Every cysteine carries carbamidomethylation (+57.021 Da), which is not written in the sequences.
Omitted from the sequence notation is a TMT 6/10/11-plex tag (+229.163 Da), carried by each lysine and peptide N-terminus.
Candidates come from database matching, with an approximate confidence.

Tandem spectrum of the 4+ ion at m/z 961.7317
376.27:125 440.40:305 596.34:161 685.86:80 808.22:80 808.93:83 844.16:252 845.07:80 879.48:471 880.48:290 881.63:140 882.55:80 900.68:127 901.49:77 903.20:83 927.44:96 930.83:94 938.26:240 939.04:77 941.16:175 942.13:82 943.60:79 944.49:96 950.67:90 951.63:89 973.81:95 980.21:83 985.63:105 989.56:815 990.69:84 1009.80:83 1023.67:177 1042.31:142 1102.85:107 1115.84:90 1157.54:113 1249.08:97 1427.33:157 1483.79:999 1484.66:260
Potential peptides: unidentified
Precursor neutral mass: 3842.898 Da

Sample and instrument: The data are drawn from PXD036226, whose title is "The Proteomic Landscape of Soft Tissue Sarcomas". The biological source of the sample is Homo sapiens. The proteins underwent trypsin digestion. The instrument was Orbitrap Fusion Lumos, and the fragmentation method was CID. Fragment m/z values are accurate only to about 0.5.